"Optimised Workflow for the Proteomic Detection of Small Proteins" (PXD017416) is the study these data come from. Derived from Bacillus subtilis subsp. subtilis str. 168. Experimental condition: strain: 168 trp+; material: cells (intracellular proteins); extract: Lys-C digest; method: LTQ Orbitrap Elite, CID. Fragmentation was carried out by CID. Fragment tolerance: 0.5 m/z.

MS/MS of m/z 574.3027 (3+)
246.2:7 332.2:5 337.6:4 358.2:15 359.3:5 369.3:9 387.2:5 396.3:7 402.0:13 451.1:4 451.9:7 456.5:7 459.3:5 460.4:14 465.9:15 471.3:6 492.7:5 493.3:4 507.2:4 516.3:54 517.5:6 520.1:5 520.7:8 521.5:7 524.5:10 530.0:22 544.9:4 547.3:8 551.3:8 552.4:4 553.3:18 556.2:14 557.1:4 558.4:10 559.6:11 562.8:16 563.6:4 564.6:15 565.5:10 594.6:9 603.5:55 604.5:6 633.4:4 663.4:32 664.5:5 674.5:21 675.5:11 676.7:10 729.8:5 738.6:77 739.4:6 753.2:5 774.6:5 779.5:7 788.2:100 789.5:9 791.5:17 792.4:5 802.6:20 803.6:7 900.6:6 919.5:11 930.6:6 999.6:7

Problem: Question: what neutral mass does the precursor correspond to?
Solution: 1719.886 Da, i.e. (m/z − 1.00728) × 3.

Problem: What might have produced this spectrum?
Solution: RLVSFAQQQM[Oxidation]GGRVQ, probability 99%

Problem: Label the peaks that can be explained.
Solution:
y(2) 246.2
y(6)²⁺ 332.2
b(3) 369.3
y(7)²⁺ 396.3
b(7)²⁺ 402.0
b(4) 456.5
y(4) 459.3
y(8)²⁺ 460.4
b(8)²⁺ 465.9
y(5) 516.3
y(5) 13C 517.5
y(9)²⁺ 524.5
b(9)²⁺ 530.0
y(10)²⁺ 559.6
b(5) or b(10)²⁺ 603.5
y(11)²⁺ 633.4
y(6) 663.4
y(6) 13C 664.5
b(6) 674.5
b(6) 13C 675.5
b(13)²⁺ 738.6
b(14)²⁺ 788.2
y(7) 791.5
y(7) 13C 792.4
b(7) 802.6
b(7) 13C 803.6
y(8) 919.5
b(8) 930.6